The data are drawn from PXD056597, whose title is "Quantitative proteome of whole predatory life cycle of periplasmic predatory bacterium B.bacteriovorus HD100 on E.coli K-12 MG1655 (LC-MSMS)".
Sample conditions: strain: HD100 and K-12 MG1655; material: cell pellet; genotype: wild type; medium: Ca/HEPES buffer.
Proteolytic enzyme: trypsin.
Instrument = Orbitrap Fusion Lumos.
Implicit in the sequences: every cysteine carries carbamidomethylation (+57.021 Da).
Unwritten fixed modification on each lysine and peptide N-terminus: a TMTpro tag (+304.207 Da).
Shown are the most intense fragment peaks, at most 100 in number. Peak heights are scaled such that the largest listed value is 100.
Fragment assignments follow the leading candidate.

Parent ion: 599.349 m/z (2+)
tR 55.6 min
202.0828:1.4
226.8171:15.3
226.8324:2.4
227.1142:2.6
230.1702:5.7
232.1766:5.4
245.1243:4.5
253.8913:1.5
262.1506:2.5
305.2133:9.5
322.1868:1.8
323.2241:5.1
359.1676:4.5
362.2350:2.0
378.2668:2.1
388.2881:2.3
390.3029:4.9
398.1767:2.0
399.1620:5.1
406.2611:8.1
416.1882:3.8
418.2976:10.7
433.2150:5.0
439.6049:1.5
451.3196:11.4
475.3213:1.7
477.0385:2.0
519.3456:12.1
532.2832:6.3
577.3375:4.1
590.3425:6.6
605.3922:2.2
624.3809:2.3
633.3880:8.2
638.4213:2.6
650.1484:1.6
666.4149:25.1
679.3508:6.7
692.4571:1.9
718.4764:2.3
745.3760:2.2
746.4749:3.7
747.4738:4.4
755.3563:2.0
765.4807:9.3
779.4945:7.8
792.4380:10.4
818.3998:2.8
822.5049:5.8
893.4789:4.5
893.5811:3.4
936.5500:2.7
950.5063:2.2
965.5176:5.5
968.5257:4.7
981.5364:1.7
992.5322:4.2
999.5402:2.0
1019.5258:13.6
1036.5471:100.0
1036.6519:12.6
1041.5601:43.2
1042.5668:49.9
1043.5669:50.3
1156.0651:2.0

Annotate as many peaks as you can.
245.1243 -> y2-NH3+, 262.1506 -> y2+, 305.2133 -> intact tag, 359.1676 -> y3-NH3+, 378.2668 -> a1+, 406.2611 -> b1+, 416.1882 -> y4-NH3+, 433.2150 -> y4+, 519.3456 -> b2+, 532.2832 -> y5+, 590.3425 -> precursor-H2O++, 638.4213 -> a3+, 666.4149 -> b3+, 679.3508 -> y6+, 747.4738 -> b4-H2O+, 765.4807 -> b4+, 792.4380 -> y7+, 822.5049 -> b5+, 936.5500 -> b6+

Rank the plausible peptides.
TLFVGNSR (0.99)

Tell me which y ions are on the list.
y2, y4, y5, y6 and y7.

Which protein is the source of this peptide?
Acriflavin resistance protein (acrD, Q6MP63), residues 781 to 788.

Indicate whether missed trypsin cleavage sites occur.
None.